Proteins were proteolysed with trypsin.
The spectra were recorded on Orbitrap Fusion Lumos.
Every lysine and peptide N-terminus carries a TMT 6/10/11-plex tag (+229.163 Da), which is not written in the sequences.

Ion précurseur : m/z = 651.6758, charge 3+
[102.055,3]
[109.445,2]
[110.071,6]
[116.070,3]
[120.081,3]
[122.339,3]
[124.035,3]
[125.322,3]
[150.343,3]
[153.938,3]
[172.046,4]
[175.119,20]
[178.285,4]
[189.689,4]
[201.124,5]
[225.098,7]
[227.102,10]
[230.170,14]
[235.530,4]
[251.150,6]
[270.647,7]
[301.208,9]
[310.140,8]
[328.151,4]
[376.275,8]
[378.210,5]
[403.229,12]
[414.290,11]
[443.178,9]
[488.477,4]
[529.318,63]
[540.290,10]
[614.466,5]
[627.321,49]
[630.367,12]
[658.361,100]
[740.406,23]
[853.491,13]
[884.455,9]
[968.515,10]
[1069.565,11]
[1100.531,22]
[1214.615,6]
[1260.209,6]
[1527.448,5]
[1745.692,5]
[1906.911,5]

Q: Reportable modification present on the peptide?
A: No, nothing to report.

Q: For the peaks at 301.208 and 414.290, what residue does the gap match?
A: Peak-to-peak difference 113.082; matches leucine or isoleucine (L/I), residue mass 113.084.

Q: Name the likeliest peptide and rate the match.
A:
1. ALDEPETDLLSHLDR (confident, 99%)

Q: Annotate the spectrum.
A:
| m/z | ion |
|---|---|
| 102.06 | imm E |
| 110.07 | imm H |
| 175.12 | y1 |
| 201.12 | int LS |
| 225.10 | int SH |
| 227.10 | int EP |
| 230.17 | cleaved tag |
| 251.15 | int HL |
| 270.65 | y4^2 |
| 301.21 | b1 |
| 310.14 | int PET-18 |
| 328.15 | int PET |
| 403.23 | y3 |
| 414.29 | b2 |
| 443.18 | int PETD |
| 529.32 | b3 |
| 540.29 | y4 |
| 627.32 | y5 |
| 630.37 | a4 |
| 658.36 | b4 |
| 740.41 | y6 |
| 853.49 | y7 |
| 884.46 | b6 |
| 968.52 | y8 |
| 1069.57 | y9 |
| 1100.53 | b8 |